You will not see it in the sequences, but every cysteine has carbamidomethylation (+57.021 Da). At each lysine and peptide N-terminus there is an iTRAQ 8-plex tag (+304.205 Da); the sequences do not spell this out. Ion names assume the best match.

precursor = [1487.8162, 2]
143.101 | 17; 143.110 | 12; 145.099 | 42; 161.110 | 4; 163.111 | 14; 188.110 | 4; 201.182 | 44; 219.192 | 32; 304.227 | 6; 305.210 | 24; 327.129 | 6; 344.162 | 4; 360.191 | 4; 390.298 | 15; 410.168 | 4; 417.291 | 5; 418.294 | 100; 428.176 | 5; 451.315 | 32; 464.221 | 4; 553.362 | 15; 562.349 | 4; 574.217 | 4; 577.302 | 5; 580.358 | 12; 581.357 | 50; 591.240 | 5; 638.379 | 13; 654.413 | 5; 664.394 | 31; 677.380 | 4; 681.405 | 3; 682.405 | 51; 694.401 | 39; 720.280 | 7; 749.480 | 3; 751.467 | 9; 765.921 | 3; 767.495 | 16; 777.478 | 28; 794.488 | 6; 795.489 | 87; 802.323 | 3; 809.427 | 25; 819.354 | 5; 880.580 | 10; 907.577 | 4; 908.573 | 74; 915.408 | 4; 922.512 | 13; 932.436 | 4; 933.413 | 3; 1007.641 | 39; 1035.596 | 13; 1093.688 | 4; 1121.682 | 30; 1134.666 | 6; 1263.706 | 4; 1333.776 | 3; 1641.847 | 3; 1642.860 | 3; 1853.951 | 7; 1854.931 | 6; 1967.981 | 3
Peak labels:
- y_1 +K, 451.315
- y_2 +E, 580.358
- y_3 +N, 694.401
- y_4 +D, 809.427
- y_5 +I, 922.512
- y_6 +L, 1035.596
- y_7 +V, 1134.666
- y_8 +E, 1263.706
- y_11 +NTY, 1641.847
- y_13 +PD, 1853.951
- y_14 +N, 1967.981
- b_1 +L, 418.294
- b_2 +Y, 581.357
- b_3 +T, 682.405
- b_4 +L, 795.489
- b_5 +I, 908.573
- b_6 +V, 1007.641
- b_7 +N, 1121.682
- y_2-H2O, 562.349
- y_3-NH3, 677.380
- b_3-H2O, 664.394
- b_4-H2O, 777.478
- a_1, 390.298
- a_2, 553.362
- a_3, 654.413
- a_4, 767.495
- a_5, 880.580
- a_7, 1093.688
- internal NPD, 327.129
- internal PDNT, 428.176
- internal PDNTY, 591.240
- internal PDNTYE, 720.280
- intact tag, 305.210
- y_11 isotope, 1642.860
Candidate peptides:
1. LYTLIVNPDNTYEVLIDNEK	0.99
Calculated mass: 2973.6160 Da; Error: +0.6 ppm; Share of listed intensity explained: 74%; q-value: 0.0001; Specificity: one end was not made by the enzyme; Residues whose order the peaks leave open: P8-D9, N10-Y12

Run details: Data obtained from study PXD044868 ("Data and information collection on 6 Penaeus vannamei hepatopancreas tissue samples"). The sample was taken from Penaeus vannamei. Sample details: material: hepatopancreas; treatment: white spot syndrome virus infection; time: 12 h post infection. Cleaved with trypsin. The experiment used Q Exactive HF as its mass spectrometer.